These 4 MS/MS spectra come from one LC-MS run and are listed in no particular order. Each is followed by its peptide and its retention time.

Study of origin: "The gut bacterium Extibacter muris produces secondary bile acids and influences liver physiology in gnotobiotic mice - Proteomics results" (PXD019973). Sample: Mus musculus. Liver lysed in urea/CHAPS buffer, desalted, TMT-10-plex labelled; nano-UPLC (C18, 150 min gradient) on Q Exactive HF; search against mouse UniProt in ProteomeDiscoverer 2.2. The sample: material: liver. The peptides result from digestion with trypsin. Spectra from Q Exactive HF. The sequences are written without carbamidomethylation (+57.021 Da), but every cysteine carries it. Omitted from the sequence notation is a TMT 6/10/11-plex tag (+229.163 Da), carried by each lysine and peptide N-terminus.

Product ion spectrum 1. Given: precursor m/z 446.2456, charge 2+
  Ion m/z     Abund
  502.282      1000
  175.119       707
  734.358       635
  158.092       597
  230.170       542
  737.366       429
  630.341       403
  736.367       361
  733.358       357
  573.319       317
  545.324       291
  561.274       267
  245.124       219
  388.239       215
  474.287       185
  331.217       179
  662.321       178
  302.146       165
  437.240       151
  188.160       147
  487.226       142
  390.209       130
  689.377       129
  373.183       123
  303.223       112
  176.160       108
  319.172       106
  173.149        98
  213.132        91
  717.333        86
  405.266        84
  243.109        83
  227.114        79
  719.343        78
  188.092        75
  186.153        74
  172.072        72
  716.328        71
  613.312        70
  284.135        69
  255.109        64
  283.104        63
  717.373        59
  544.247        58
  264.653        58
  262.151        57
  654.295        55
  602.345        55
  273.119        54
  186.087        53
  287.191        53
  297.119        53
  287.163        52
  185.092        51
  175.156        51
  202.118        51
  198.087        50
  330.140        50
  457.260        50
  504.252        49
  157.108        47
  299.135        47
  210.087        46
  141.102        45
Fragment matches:
y1-H2O	157.108
y1-NH3	158.092
int. GN	172.072
y1	175.119
int. NA	186.087
intact tag	230.170
int. GNA	243.109
y2-NH3	245.124
y2	262.151
y3-NH3	302.146
a1	303.223
y3	319.172
int. NAGS	330.140
b1	331.217
y4-NH3	373.183
b2	388.239
y4	390.209
precursor-H2O++	437.240
a3	474.287
y5-NH3	487.226
b3	502.282
y5	504.252
y6-NH3	544.247
a4	545.324
y6	561.274
b4	573.319
a5	602.345
b5-NH3	613.312
b5	630.341
a6	689.377
b6	717.373
Putative peptide: TGNAGSR (secure)
Elution time: 10.9 minutes

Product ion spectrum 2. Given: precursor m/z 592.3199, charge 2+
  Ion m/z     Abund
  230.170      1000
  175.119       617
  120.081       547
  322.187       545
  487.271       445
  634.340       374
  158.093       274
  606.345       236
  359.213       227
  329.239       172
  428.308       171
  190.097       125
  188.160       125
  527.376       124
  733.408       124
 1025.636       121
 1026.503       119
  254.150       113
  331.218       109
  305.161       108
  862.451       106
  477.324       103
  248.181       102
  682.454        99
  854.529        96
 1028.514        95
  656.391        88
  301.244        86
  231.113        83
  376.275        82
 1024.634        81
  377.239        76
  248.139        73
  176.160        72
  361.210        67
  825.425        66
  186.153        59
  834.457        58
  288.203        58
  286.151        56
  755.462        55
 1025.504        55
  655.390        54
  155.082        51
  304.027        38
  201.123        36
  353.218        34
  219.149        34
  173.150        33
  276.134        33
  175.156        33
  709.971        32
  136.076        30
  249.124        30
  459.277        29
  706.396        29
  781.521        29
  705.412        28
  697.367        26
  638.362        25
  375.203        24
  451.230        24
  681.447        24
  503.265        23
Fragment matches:
imm F	120.081
y1-NH3	158.093
y1	175.119
intact tag	230.170
int. QF-CO	248.139
int. QF	276.134
y2-NH3	305.161
y2	322.187
a1	331.218
b1	359.213
int. QFV	375.203
y3	451.230
a2	459.277
b2	487.271
a3	606.345
b3	634.340
y5	697.367
a4	705.412
b4	733.408
y6	825.425
a5	834.457
b5	862.451
Putative peptide: EQFVEFR (secure)
Elution time: 62.2 minutes

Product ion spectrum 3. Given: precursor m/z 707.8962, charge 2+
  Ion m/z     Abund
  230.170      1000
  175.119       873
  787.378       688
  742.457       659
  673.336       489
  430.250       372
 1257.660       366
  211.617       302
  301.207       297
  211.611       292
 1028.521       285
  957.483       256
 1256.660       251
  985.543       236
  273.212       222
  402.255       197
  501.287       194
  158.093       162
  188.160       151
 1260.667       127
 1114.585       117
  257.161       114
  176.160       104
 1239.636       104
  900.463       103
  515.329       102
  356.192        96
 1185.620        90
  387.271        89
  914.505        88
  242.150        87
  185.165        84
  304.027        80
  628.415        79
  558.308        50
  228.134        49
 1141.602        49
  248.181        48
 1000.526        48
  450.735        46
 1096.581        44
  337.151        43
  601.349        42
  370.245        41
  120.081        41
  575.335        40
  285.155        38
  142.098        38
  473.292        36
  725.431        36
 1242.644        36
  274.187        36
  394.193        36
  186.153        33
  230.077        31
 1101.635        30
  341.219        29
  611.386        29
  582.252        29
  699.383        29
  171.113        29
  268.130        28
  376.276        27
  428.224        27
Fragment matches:
y1-NH3	158.093
int. LG	171.113
y1	175.119
int. NL	228.134
int. DN	230.077
intact tag	230.170
int. LGA	242.150
y2-NH3	257.161
a1	273.212
y2	274.187
int. NLG	285.155
b1	301.207
int. GALV	341.219
int. NLGA	356.192
y3-NH3	370.245
y3	387.271
a2	402.255
b2	430.250
a3	473.292
b3	501.287
y5	515.329
b4	558.308
y6-NH3	611.386
y6	628.415
b5	673.336
precursor-NH3++	699.383
y7-NH3	725.431
y7	742.457
b6	787.378
b7	900.463
y9	914.505
b8	957.483
y10	985.543
a9	1000.526
b9	1028.521
y11-H2O	1096.581
y11	1114.585
b10	1141.602
Putative peptide: AEAGDNLGALVR (secure)
Elution time: 61.3 minutes

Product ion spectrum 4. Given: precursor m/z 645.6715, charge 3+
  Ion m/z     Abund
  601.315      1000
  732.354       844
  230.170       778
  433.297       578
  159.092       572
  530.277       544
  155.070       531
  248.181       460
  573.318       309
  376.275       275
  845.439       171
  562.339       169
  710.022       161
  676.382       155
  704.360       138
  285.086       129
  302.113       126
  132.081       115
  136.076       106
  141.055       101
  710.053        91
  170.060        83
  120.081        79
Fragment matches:
imm W	159.092
intact tag	230.170
int. WD	302.113
y1	376.275
y2	433.297
b3	530.277
y3	562.339
a4	573.318
b4	601.315
y4	676.382
a5	704.360
b5	732.354
b6	845.439
Putative peptide: DGQAMLWDLNEGK (secure)
Elution time: 84.2 minutes